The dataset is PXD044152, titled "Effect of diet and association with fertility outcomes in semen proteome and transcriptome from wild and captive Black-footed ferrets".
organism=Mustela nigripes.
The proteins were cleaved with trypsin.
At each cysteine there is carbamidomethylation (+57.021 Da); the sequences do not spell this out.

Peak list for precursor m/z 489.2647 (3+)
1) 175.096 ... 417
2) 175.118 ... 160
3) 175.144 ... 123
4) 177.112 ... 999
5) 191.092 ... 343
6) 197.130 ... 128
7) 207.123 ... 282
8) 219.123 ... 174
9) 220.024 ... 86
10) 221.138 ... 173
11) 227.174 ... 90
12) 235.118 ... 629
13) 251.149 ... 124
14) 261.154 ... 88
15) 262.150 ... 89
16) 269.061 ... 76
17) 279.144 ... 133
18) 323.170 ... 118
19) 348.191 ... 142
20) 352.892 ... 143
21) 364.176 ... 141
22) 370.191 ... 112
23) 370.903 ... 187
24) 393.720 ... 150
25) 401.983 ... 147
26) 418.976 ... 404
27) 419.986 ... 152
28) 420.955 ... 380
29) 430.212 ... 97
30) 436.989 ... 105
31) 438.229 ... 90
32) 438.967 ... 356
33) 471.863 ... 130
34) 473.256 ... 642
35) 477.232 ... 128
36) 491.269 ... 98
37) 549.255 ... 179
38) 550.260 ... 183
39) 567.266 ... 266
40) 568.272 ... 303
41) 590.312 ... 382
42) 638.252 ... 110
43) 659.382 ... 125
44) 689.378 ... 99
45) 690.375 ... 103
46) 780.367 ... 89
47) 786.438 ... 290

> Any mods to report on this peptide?
The answer is no.

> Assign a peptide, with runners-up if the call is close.
HPFGQIPVLENSK, very high, 99%

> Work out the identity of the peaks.
235.118 b2, 590.312 y5, 786.438 y7, 207.123 a2, 567.266 b5, 549.255 b5-H2O, 393.720 y7^2+, 348.191 y3, 364.176 b3-H2O, 477.232 y4, 689.378 y6